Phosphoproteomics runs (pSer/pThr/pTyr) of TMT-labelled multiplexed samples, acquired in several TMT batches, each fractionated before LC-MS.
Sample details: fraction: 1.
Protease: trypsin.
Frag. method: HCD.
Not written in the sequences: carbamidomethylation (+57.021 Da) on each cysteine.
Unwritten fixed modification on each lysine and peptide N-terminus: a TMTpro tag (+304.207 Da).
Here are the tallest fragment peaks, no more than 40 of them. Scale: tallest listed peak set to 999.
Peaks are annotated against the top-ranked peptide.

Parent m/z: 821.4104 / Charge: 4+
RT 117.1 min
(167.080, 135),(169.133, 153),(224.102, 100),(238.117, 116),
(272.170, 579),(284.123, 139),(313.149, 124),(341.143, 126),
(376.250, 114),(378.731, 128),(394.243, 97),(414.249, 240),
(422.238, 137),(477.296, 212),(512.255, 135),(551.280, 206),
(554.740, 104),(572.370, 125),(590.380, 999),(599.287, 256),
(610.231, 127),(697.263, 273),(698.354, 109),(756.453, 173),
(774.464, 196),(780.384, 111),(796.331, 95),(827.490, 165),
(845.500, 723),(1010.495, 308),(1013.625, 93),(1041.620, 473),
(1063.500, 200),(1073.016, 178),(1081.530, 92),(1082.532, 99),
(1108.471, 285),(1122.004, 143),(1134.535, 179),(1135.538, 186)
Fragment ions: y2 272.17, y6 610.23, y7 697.26, y8 796.33, y12 1108.47, y12++ 554.74, b1 376.25, b2 477.30, b3 590.38, b5 774.46, b6 845.50, b8 1041.62, y6-H3PO4 512.26, y7-H3PO4 599.29, y8-H3PO4 698.35, y12-H3PO4 1010.50, y13-H3PO4 1081.53, b3-H2O 572.37, b5-H2O 756.45, b6-H2O 827.49, a8 1013.63, internal PAD 284.12, internal APSG 313.15, internal GPAD 341.14, internal PGPGL 422.24, internal PGPGLE 551.28, y13-H3PO4 isotope 1082.53
Assignment: ATLPSAPVPGPGLETAGPADAPSGAVSGGGS(ph)PR
Reliability: 90%
Modified residues: phosphorylation on S31 | Theoretical neutral mass: 3281.6254 Da | Error: -3.9 ppm | Explained intensity: 77% | Bond coverage: 11 of 32 | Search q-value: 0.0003 | Precursor neutral mass: 3281.612 Da | Residues whose order the peaks leave open: P4-S5, P7-V8, P9-A21, P22-A25, G28-S31, P32-R33